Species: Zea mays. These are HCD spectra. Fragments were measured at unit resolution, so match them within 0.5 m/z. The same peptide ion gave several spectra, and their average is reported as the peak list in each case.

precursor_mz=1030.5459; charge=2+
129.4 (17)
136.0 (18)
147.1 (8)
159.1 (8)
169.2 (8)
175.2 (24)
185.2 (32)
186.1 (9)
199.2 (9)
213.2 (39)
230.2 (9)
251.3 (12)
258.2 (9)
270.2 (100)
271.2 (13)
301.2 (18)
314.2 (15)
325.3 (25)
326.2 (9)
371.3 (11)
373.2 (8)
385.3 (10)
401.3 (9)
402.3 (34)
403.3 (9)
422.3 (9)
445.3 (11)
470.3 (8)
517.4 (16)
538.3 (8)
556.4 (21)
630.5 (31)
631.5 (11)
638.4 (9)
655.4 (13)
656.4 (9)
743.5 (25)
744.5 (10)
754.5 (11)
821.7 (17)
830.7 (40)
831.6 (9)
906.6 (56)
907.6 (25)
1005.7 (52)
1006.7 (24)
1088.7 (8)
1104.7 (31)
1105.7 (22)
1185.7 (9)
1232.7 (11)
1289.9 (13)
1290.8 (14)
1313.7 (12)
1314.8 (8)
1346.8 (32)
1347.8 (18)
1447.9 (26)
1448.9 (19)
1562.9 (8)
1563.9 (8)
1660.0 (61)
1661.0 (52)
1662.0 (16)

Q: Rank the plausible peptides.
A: {"VLGMPDTGGQVVYILDQVR": "99%"}

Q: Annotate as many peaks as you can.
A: 136.0 Y immonium; 175.2 y1; 185.2 a2; 213.2 b2; 270.2 b3; 373.2 a4; 385.3 y3-NH3; 401.3 b4; 402.3 y3; 403.3 y3+i; 470.3 a5; 517.4 y4; 630.5 y5; 631.5 y5+i; 743.5 y6; 744.5 y6+i; 830.7 y15²⁺; 906.6 y7; 907.6 y7+i; 1005.7 y8; 1006.7 y8+i; 1104.7 y9; 1105.7 y9+i; 1232.7 y10; 1289.9 y11; 1346.8 y12; 1347.8 y12+i; 1447.9 y13; 1448.9 y13+i; 1562.9 y14; 1563.9 y14+i; 1660.0 y15; 1661.0 y15+i

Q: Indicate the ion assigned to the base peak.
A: The ion b3 gives the peak at m/z 270.2; it corresponds to the first 3 residues (VLG), charge 1+.

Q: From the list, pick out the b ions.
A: b2, b3 and b4.

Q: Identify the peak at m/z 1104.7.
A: You are looking at y9 at m/z 1104.7, which corresponds to the last 9 residues (VVYILDQVR), charge 1+.

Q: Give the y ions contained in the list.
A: y1, y3, y4, y5, y6, y7, y8, y9, y10, y11, y12, y13, y14 and y15.